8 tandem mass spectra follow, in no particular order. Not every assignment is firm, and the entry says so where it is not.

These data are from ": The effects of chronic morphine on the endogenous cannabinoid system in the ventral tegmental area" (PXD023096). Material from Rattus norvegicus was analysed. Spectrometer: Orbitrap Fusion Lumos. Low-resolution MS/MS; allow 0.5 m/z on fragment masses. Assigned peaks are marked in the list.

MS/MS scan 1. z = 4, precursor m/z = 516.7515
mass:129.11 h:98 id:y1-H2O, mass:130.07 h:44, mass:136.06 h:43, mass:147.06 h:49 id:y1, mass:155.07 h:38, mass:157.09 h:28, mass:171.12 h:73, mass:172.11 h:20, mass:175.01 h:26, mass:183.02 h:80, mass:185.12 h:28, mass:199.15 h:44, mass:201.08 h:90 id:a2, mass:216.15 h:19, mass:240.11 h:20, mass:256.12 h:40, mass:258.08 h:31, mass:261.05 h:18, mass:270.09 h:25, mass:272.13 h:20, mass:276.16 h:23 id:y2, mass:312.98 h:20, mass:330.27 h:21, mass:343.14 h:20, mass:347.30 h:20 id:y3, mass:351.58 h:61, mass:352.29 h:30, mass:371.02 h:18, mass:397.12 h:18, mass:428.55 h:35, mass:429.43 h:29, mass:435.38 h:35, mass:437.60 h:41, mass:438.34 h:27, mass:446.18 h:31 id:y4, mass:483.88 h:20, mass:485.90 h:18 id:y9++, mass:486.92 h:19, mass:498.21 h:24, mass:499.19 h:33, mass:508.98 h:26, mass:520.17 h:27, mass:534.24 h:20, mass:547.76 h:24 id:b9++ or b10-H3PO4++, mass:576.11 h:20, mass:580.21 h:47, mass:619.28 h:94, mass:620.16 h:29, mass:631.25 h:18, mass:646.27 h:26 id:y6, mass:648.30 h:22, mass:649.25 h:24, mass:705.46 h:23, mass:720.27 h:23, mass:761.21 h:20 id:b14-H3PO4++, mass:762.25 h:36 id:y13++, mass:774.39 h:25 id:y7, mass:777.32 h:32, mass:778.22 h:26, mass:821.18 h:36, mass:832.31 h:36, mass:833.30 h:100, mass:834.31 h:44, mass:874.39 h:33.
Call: EVPSKEEQS[Phospho]PVKAEVAEK (95%)
Share of listed intensity explained: 21%; Precursor neutral mass: 2062.977 Da

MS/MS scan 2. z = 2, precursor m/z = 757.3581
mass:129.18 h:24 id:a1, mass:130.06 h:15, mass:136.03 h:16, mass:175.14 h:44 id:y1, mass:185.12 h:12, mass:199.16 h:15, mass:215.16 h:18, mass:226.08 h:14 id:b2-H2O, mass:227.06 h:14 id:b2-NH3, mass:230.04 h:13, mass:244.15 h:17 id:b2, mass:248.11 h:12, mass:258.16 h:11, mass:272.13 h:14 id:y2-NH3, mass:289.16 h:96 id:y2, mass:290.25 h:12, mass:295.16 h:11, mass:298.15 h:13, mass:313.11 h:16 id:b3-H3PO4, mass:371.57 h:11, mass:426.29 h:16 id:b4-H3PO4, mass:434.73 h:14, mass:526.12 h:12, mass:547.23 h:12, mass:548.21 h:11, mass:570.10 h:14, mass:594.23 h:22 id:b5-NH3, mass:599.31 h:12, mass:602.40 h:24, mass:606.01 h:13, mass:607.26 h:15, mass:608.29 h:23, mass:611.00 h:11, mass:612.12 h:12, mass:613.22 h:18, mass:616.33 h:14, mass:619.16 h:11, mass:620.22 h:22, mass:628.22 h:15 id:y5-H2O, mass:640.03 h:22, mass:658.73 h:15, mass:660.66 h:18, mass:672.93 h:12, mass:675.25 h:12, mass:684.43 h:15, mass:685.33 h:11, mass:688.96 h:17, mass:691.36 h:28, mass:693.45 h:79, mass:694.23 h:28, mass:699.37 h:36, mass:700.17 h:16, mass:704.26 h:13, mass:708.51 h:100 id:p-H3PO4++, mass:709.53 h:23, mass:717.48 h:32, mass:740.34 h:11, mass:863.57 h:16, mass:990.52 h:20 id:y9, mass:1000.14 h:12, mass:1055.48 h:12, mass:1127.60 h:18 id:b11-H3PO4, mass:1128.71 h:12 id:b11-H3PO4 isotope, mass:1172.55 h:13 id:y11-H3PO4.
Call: RSS[Phospho]ISGISLEDNR (75%) / RS[Phospho]SISGISLEDNR (15%)
Same sequence; the site is what is uncertain.
Precursor neutral mass: 1512.702 Da

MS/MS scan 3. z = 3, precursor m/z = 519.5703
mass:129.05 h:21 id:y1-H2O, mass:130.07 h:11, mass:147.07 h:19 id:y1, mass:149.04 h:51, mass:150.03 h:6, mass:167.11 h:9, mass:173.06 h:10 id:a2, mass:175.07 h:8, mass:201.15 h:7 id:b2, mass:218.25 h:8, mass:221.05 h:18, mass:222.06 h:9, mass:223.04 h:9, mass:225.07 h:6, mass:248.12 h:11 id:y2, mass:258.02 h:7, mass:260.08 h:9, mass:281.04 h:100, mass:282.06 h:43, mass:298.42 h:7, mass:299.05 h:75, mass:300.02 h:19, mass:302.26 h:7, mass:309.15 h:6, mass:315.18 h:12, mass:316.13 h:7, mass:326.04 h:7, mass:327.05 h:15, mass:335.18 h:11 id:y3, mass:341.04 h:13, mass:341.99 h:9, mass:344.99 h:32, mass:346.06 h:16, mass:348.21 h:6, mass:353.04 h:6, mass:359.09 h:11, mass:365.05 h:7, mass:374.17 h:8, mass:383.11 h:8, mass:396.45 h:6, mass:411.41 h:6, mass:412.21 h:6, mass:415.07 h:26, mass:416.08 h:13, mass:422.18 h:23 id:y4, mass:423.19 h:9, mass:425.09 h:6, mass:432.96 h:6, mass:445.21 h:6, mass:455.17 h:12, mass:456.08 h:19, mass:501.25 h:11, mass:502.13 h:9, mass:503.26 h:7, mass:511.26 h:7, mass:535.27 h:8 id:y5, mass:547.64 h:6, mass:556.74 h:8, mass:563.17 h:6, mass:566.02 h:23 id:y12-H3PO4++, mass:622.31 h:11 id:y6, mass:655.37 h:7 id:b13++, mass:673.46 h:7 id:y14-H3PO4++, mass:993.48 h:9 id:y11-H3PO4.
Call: ISQHGGSST[Phospho]SLSSTK (35%) / ISQHGGSS[Phospho]TSLSSTK (25%) / ISQHGGS[Phospho]STSLSSTK (25%) / ISQHGGSSTS[Phospho]LSSTK (5%)
Same sequence; the site is what is uncertain.
Precursor neutral mass: 1555.689 Da

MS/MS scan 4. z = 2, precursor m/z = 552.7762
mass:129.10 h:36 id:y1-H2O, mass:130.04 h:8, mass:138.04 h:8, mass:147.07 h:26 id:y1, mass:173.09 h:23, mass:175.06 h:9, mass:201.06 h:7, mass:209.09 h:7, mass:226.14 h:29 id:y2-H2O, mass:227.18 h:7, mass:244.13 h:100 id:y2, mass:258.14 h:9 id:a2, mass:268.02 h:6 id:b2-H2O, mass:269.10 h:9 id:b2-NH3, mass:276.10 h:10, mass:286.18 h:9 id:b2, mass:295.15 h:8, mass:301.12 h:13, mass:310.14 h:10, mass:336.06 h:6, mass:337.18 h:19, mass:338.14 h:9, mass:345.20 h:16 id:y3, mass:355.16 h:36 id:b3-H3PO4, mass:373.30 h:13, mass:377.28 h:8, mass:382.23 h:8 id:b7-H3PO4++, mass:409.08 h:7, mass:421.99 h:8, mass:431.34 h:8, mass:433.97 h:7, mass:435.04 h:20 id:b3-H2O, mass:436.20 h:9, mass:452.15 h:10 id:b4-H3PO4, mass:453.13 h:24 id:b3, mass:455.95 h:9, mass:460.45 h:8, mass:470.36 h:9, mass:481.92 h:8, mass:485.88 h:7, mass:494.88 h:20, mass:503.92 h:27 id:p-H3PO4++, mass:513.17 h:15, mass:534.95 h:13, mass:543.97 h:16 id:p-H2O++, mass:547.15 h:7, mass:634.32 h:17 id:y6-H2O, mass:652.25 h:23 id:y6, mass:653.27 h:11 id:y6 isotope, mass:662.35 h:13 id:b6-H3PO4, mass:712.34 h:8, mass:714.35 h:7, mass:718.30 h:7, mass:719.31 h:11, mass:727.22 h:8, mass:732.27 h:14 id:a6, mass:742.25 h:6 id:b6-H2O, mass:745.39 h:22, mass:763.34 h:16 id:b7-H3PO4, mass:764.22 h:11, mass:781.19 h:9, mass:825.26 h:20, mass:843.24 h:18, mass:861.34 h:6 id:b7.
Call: ERS[Phospho]PPLTPK (95%)
Share of listed intensity explained: 54%; Precursor neutral mass: 1103.538 Da

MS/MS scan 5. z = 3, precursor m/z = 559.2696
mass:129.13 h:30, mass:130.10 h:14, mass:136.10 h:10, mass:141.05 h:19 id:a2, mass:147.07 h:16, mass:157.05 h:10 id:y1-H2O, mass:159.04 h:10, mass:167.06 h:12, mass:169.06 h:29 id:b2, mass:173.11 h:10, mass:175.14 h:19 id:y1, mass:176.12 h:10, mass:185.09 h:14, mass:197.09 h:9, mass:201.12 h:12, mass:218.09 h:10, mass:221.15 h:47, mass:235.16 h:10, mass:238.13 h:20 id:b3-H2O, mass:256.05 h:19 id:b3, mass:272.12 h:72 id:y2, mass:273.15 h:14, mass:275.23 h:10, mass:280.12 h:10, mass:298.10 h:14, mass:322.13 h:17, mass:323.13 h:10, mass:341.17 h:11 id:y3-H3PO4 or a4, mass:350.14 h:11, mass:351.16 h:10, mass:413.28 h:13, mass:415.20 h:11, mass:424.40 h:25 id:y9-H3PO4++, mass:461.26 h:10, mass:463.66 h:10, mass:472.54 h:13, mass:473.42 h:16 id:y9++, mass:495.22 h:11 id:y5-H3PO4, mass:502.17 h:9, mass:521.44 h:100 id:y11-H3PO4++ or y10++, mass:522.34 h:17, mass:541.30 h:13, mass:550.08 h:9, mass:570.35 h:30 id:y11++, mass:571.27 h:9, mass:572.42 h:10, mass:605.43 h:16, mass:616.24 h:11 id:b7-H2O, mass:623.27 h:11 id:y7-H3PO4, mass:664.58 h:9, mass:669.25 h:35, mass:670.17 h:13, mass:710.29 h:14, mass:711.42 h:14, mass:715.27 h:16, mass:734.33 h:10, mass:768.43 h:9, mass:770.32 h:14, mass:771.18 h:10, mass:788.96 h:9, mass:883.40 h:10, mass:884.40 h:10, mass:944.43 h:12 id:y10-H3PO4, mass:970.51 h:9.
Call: APSLPAPPHSGAPGS[Phospho]PR (98%)
Share of listed intensity explained: 40%; Precursor neutral mass: 1674.787 Da

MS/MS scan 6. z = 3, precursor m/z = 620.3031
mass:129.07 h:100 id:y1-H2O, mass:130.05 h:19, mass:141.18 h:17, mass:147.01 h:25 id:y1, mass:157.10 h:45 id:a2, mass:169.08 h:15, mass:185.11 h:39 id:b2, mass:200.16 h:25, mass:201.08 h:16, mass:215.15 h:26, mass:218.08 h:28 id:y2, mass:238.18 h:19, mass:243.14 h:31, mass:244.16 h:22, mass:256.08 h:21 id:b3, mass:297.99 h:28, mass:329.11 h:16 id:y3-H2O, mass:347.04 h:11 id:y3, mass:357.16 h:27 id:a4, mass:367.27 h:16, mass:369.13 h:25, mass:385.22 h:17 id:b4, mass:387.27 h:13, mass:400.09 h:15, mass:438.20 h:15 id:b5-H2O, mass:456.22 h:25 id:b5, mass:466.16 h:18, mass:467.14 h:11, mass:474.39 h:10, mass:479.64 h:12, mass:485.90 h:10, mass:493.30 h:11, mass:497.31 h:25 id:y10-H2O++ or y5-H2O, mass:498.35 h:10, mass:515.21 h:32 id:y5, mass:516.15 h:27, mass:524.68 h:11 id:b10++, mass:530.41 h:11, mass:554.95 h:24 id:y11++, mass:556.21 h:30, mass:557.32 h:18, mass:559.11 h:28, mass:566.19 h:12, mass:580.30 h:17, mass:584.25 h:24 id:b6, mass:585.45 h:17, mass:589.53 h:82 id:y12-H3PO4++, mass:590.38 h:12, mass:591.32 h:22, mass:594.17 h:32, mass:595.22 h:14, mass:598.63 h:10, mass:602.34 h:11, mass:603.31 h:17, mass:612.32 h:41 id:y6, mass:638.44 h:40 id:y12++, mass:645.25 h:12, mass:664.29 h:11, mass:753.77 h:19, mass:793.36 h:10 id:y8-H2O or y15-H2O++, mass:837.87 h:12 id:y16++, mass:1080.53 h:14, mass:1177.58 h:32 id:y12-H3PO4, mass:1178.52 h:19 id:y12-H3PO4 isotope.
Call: SPAEAKS[Phospho]PAEAKPPAEAK (80%) / SPAEAKPPAEAKS[Phospho]PAEAK (10%)
More than one sequence is compatible with the scan.
Precursor neutral mass: 1857.887 Da

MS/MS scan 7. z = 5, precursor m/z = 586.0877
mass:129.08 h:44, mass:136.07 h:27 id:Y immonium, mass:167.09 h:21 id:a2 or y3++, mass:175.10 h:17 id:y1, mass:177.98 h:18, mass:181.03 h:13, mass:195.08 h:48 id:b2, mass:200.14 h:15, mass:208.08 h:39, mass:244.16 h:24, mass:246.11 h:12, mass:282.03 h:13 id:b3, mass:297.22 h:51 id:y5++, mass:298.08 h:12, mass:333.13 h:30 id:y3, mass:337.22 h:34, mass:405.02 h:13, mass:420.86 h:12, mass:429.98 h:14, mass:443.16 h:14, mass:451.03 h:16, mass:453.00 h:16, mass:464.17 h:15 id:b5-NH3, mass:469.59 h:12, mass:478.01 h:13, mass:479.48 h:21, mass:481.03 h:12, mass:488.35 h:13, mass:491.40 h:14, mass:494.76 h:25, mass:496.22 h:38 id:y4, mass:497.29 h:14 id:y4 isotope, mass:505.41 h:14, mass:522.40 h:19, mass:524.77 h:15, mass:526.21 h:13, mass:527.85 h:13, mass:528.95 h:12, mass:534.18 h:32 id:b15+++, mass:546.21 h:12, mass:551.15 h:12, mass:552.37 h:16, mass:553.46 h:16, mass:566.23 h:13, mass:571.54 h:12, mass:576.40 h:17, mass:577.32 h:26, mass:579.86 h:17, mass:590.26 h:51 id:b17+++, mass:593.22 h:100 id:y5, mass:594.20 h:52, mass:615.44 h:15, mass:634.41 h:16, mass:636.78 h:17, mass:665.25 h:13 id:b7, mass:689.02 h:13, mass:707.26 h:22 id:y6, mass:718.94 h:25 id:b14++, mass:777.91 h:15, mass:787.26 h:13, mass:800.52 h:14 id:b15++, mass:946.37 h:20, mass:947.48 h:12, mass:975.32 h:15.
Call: GHSAQIAKPVRPGHYPASS[Phospho]PTNPYGTR (65%) / GHSAQIAKPVRPGHYPAS[Phospho]SPTNPYGTR (25%) / GHSAQIAKPVRPGHYPASSPT[Phospho]NPYGTR (5%)
Same sequence; the site is what is uncertain.
Precursor neutral mass: 2925.402 Da

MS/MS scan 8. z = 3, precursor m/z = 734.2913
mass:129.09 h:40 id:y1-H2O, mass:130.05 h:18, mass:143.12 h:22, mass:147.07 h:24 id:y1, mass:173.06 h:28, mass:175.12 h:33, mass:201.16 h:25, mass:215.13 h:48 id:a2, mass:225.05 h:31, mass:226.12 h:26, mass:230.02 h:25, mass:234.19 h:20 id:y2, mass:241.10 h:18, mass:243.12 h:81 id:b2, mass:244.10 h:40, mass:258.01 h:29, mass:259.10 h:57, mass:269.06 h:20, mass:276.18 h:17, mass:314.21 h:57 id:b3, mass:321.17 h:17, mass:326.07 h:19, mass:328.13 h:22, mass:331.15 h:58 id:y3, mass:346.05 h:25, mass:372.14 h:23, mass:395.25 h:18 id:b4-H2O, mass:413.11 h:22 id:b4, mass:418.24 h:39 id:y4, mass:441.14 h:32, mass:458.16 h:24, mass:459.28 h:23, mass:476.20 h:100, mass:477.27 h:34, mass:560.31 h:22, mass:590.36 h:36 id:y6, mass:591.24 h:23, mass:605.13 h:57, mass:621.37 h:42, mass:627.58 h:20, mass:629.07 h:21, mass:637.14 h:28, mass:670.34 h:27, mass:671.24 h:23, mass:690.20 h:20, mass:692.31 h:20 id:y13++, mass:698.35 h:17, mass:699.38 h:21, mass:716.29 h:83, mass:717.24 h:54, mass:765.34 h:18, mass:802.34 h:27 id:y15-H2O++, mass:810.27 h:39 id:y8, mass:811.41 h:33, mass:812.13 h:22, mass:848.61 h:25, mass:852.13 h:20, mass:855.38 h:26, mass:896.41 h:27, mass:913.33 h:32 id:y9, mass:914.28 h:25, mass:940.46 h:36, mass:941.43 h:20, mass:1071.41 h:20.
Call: LEAVS[Phospho]HTSDMHCGYGDSPSK (55%) / LEAVSHT[Phospho]SDMHCGYGDSPSK (35%) / LEAVSHTS[Phospho]DMHCGYGDSPSK (10%)
Same sequence; the site is what is uncertain.
Precursor neutral mass: 2199.852 Da